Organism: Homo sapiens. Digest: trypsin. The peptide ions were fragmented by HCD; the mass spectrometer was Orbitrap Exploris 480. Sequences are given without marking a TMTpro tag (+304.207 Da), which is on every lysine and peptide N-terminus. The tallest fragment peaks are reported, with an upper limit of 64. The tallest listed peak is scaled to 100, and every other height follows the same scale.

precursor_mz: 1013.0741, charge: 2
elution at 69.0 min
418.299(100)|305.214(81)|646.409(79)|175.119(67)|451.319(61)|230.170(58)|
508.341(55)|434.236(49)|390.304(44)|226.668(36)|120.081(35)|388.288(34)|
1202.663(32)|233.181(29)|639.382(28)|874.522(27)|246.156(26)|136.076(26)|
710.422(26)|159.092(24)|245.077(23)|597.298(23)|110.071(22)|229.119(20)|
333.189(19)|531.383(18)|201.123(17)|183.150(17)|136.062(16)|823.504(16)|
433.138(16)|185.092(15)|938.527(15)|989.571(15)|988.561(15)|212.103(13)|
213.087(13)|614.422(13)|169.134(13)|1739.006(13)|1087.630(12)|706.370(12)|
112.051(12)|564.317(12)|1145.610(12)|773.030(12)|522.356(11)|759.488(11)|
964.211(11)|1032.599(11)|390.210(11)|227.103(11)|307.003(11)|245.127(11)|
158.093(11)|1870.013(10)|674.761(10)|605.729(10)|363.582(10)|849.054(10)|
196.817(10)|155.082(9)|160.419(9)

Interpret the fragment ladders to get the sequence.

Precursor: m/z 1013.0741; charge: 2+; neutral mass: 2024.134 Da.

y series, read from the C-terminus, beginning at water plus a proton (19.018):
y1 451.319: +432.301 = K(+304.21)
y2 508.341: +57.022 = G
y3 639.382: +131.041 = M
y4 710.422: +71.040 = A
y5 823.504: +113.082 = L/I
y6 938.527: +115.023 = D
The gap from the last y ion to the whole peptide (MH+) is 1086.61, which corresponds to an open gap

Starting from a proton (1.007), the b series reads from the N-terminus:
b1 418.299: +417.292 = L/I with the terminal +304.21
b2 531.383: +113.084 = L/I
b3 646.409: +115.026 = D
b4 759.488: +113.079 = L/I
b5 874.522: +115.034 = D
b6 988.561: +114.039 = N
b7 1087.630: +99.069 = V
b8 1202.663: +115.033 = D

The spectrum is assigned to ILDIDNVDLAMGK, calculated mass 2024.147 Da. These steps cannot tell L from I.

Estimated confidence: high
Assigned peaks:
- 305.214: tag ion
- 390.304: a1
- 418.299: b1
- 451.319: y1
- 508.341: y2
- 531.383: b2
- 639.382: y3
- 646.409: b3
- 710.422: y4
- 759.488: b4
- 823.504: y5
- 874.522: b5
- 938.527: y6
- 988.561: b6
- 989.571: b6 13C
- 1087.630: b7
- 1202.663: b8